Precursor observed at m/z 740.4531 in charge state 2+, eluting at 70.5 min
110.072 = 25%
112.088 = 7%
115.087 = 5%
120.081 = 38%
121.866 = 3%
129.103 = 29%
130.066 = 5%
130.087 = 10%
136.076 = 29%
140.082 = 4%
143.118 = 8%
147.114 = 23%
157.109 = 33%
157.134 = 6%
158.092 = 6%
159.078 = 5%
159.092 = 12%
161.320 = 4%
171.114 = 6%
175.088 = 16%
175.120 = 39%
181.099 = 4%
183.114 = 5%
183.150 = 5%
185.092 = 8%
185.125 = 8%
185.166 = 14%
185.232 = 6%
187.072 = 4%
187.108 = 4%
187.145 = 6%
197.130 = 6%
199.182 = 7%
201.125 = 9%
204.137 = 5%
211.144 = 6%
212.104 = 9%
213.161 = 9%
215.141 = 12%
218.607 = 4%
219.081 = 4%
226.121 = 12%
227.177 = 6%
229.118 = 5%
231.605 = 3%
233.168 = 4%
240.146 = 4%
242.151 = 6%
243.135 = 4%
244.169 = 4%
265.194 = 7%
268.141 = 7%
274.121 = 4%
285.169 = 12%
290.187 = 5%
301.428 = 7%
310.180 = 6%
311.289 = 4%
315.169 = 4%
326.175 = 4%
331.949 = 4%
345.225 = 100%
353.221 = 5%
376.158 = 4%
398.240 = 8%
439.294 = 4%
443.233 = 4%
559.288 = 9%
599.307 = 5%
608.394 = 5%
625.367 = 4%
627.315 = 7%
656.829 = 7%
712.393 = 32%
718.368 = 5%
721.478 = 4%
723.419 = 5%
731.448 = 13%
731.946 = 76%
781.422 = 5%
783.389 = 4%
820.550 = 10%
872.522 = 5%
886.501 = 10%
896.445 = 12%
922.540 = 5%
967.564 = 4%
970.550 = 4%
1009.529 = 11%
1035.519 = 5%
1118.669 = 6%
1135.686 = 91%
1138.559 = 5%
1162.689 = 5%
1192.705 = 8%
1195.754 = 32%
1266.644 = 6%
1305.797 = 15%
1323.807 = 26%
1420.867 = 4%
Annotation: 175.120 = y1 +R; 345.225 = y3 +GL; 872.522 = y8; 1195.754 = y11 +PLL; 1323.807 = y12 +Q; 285.169 = b2 +RQ; 608.394 = b5 +PLL; 721.478 = b6 +L; 820.550 = b7 +V; 1135.686 = b10 +SLD; 1192.705 = b11 +G; 1305.797 = b12 +L; 157.109 = y1-H2O; 158.092 = y1-NH3; 443.233 = y4-NH3; 268.141 = b2-NH3; 1118.669 = b10-NH3; 731.448 = precursor-H2O^2; 731.946 = precursor-NH3^2; 143.118 = internal GL-CO; 171.114 = internal GL; 183.114 = internal SL-H2O; 183.150 = internal PL-CO; 185.166 = internal LV-CO; 187.108 = internal VS; 199.182 = internal LL-CO; 201.125 = internal SL; 211.144 = internal PL; 213.161 = internal LV; 226.121 = internal QP; 227.177 = internal LL; 229.118 = internal LD; 112.088 = imm(R-NH3)
Putative peptide: RQPLLLVSLDGLR
Confidence in the match: 99%
Elemental formula: C66H118N20O18
Calculated mass: 1478.8933 Da
Explained intensity: 53%
Backbone bonds with an ion: 8 of 12
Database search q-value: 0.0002
Precursor neutral mass: 1478.892 Da

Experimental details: The sample under study is from Danio rerio. The sample: material: gastrointestinal tract. The sample was digested using trypsin. Setup: Q Exactive HF, HCD.